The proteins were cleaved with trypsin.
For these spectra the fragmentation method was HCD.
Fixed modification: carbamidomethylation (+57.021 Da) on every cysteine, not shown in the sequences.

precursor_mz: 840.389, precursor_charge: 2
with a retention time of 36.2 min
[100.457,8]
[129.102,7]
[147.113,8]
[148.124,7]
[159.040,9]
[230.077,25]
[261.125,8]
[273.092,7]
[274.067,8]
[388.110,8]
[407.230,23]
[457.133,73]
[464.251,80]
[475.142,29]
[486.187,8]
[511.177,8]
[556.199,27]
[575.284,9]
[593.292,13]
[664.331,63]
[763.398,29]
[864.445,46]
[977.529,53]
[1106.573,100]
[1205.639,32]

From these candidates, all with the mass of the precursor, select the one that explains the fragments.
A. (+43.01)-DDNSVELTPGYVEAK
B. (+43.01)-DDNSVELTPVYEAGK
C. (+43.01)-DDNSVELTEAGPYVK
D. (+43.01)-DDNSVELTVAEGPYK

(+43.01)-DDNSVELTVAEGPYK, listed as D. The number of matched b and y ions is 10 for A, 10 for B, 10 for C and 14 for D.

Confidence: probable
Assignments:
147.113 → y1
407.230 → y3
464.251 → y4
593.292 → y5
664.331 → y6
763.398 → y7
864.445 → y8
977.529 → y9
1106.573 → y10
1205.639 → y11
159.040 → b1
274.067 → b2
388.110 → b3
475.142 → b4
129.102 → y1-18
575.284 → y5-18
457.133 → b4-18
556.199 → b5-18
230.077 → internal DN
261.125 → internal PY